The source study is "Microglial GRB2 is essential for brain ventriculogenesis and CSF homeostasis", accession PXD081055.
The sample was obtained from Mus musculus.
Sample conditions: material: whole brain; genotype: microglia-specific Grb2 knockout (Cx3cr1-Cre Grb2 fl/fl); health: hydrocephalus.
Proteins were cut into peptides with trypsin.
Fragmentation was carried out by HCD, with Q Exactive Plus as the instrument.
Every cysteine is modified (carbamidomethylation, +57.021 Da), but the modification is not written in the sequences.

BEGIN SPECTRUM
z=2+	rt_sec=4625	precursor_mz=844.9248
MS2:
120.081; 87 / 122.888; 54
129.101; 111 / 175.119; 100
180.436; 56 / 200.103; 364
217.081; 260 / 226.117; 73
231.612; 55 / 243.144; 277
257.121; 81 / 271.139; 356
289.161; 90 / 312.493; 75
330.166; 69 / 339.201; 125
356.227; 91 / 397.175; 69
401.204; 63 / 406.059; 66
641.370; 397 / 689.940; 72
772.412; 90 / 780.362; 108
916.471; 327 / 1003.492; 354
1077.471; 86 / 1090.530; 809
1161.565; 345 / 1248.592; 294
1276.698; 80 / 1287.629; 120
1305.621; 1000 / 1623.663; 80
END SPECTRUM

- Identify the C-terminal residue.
  R (arginine).

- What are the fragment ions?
  175.119 y1
200.103 b3
243.144 a4
271.139 b4
641.370 y6
772.412 y7
916.471 y9
1003.492 y10
1090.530 y11
1161.565 y12
1248.592 y13
1305.621 y14

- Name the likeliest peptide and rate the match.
  AAGALGSASSGSMPNLAAR
Estimated confidence: 99%

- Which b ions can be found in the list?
  b3 and b4.